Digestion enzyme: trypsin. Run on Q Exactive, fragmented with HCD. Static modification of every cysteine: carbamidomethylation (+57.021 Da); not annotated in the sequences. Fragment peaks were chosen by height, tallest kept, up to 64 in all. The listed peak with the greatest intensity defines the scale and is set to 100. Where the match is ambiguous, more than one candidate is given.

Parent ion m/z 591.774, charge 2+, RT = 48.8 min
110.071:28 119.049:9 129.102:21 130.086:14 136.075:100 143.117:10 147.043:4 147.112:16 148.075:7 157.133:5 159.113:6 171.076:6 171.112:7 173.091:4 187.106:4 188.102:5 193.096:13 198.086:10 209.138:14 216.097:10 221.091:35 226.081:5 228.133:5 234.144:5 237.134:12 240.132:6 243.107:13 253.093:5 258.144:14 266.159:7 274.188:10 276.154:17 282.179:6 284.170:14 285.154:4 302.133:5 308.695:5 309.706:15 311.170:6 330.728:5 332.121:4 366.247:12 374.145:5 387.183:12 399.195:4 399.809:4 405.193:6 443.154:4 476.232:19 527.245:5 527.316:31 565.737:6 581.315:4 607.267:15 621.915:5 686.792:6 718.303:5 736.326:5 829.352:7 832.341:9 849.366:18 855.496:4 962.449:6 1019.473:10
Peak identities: y_1-H2O at 129.102, y_1-NH3 at 130.086, Y immonium at 136.075, internal-GL-CO at 143.117, y_1 at 147.112, internal-GL at 171.112, a_2 at 193.096, b_2 at 221.091, internal-LN at 228.133, internal-NQ at 243.107, y_2-H2O at 258.144, y_2 at 276.154, internal-GLN at 285.154, internal-MAE at 332.121, internal-NQM at 374.145, y_3-H2O at 387.183, y_3 at 405.193, y_4 at 476.232, y_5 at 607.267, y_6-NH3 at 718.303, y_7-NH3 at 832.341, y_7 at 849.366, y_8 at 962.449, y_9 at 1019.473
Top hit: YGLNQMAEEK (confidence 0.99)
PTMs: none
Calculated monoisotopic mass: 1181.5387 Da
Backbone bonds with an ion: 8 of 9